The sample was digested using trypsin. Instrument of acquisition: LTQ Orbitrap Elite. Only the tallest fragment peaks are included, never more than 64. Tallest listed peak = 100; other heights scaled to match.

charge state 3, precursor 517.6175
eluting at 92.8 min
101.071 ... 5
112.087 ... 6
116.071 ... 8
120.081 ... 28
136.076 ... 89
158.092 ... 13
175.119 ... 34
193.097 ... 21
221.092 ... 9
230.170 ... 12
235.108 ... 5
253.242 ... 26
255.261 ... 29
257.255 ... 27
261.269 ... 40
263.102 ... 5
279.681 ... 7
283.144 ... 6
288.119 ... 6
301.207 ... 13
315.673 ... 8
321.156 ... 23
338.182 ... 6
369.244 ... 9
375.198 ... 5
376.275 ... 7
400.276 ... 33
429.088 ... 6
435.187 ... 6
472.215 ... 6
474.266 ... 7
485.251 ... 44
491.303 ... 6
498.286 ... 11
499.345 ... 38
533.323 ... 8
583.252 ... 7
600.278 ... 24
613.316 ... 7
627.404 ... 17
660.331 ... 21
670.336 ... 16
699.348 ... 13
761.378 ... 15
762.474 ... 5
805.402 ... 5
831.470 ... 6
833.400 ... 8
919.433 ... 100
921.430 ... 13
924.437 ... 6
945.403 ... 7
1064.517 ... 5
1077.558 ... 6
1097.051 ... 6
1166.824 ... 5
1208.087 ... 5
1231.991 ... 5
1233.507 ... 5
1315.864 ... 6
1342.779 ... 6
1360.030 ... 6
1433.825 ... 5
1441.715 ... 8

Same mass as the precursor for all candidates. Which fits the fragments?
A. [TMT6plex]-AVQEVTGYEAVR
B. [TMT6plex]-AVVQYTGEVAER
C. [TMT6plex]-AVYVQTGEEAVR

Choice B, [TMT6plex]-AVVQYTGEVAER. The b and y ions that match come to 5 for A, 10 for B and 7 for C.

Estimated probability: 99%
Labelled peaks:
175.119 → y1
375.198 → y3
474.266 → y4
660.331 → y6
761.378 → y7
924.437 → y8
301.207 → b1
400.276 → b2
499.345 → b3
627.404 → b4
158.092 → y1-NH3
288.119 → TGE internal
101.071 → immonium Q
112.087 → immonium R-NH3
136.076 → immonium Y
230.170 → intact tag